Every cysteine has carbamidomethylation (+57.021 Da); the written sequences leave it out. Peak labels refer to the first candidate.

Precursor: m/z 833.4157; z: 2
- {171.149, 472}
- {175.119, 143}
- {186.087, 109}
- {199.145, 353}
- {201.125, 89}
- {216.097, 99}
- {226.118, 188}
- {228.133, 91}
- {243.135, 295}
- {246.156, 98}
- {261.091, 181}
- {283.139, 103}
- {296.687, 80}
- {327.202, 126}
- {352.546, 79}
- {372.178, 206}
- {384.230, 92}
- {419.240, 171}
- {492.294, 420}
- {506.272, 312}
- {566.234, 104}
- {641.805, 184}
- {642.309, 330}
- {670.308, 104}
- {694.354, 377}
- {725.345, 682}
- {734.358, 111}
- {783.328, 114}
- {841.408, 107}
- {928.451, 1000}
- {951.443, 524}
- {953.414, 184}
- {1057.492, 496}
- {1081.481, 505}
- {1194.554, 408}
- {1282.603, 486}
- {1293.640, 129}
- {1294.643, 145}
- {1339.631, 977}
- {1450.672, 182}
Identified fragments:
  171.149 a2
  175.119 y1
  186.087 internal-QG
  199.145 b2
  226.118 internal-PQ
  228.133 internal-VQ
  246.156 y2
  283.139 internal-QGP
  327.202 b3
  384.230 b4
  492.294 y4
  641.805 y11++
  670.308 y12++
  694.354 y6
  725.345 y13-H2O++
  734.358 y13++
  841.408 y7
  928.451 y8
  1057.492 y9
  1282.603 y11
  1339.631 y12
  1450.672 y13-NH3
Interpretation: VVQGPQESFSDFVAR
ID confidence: 99%
Mods: none | Precursor mass error: +0.6 ppm | Species: Mus musculus

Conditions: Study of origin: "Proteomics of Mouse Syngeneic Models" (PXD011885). The sample analysed here came from Mus musculus. Lysis in 100 mM sodium carbonate; 20,000 g pellet as membrane fraction solubilised in RIPA; FASP digestion with trypsin/LysC; nano-LC C18 EASY-Spray column on Q Exactive, label-free (LFQ). Conditions of this sample: strain: EMT6; tumor type: breast cancer; extract: membrane-enriched fraction. Proteins were subjected to digestion with trypsin. Instrument used: Q Exactive. Fragmentation used: HCD.